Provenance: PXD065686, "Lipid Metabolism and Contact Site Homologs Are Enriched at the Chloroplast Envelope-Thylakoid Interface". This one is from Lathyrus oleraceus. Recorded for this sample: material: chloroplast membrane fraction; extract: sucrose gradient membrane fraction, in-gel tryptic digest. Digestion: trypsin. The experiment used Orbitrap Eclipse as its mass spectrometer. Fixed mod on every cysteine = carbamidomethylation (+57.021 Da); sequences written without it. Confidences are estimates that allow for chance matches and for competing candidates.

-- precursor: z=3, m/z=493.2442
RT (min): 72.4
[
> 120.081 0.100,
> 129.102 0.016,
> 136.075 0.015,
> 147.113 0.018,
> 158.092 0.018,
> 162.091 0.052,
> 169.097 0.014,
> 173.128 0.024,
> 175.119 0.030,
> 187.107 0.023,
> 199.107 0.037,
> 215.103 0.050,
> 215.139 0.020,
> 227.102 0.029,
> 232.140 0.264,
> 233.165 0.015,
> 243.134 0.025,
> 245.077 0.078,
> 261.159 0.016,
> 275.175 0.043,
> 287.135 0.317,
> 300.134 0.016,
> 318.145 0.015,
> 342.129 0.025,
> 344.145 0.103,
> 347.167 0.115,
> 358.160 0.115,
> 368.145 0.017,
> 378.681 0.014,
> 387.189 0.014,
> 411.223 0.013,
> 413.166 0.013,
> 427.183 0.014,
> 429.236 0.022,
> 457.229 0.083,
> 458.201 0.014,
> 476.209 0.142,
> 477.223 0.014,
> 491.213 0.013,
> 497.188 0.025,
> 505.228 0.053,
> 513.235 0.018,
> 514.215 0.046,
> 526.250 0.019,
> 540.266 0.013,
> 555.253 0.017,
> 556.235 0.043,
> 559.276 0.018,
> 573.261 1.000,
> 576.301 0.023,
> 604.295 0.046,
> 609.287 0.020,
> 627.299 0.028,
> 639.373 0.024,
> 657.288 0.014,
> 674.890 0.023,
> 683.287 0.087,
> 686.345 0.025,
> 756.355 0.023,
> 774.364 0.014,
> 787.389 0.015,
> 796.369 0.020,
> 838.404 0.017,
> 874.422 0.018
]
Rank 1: VDELFSTIPEDGR
Confidence: secure, 99%
Calculated monoisotopic mass: 1476.7096 Da | Mass error: +0.8 ppm | Share of listed intensity explained: 81% | Bond coverage: 11 of 12 | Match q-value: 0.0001 | Species: Pisum sativum
Explained peaks:
[
> 120.081 0.100 imm(F),
> 129.102 0.016 unassigned,
> 136.075 0.015 unassigned,
> 147.113 0.018 unassigned,
> 158.092 0.018 y1-NH3,
> 162.091 0.052 unassigned,
> 169.097 0.014 unassigned,
> 173.128 0.024 unassigned,
> 175.119 0.030 y1,
> 187.107 0.023 a2,
> 199.107 0.037 int. PE-CO,
> 215.103 0.050 b2,
> 215.139 0.020 int. TI,
> 227.102 0.029 int. PE,
> 232.140 0.264 y2,
> 233.165 0.015 int. LF-CO,
> 243.134 0.025 int. EL,
> 245.077 0.078 int. DE,
> 261.159 0.016 int. LF,
> 275.175 0.043 unassigned,
> 287.135 0.317 y5^2+,
> 300.134 0.016 unassigned,
> 318.145 0.015 unassigned,
> 342.129 0.025 int. PED,
> 344.145 0.103 b3,
> 347.167 0.115 y3,
> 358.160 0.115 int. DEL,
> 368.145 0.017 unassigned,
> 378.681 0.014 unassigned,
> 387.189 0.014 unassigned,
> 411.223 0.013 unassigned,
> 413.166 0.013 unassigned,
> 427.183 0.014 unassigned,
> 429.236 0.022 a4,
> 457.229 0.083 b4,
> 458.201 0.014 y4-H2O,
> 476.209 0.142 y4,
> 477.223 0.014 unassigned,
> 491.213 0.013 unassigned,
> 497.188 0.025 unassigned,
> 505.228 0.053 int. DELF,
> 513.235 0.018 unassigned,
> 514.215 0.046 unassigned,
> 526.250 0.019 unassigned,
> 540.266 0.013 unassigned,
> 555.253 0.017 y5-H2O,
> 556.235 0.043 y5-NH3,
> 559.276 0.018 y10-NH3^2+,
> 573.261 1.000 y5,
> 576.301 0.023 a5,
> 604.295 0.046 b5,
> 609.287 0.020 unassigned,
> 627.299 0.028 unassigned,
> 639.373 0.024 unassigned,
> 657.288 0.014 unassigned,
> 674.890 0.023 unassigned,
> 683.287 0.087 unassigned,
> 686.345 0.025 y6,
> 756.355 0.023 unassigned,
> 774.364 0.014 b7-H2O,
> 787.389 0.015 y7,
> 796.369 0.020 unassigned,
> 838.404 0.017 unassigned,
> 874.422 0.018 y8
]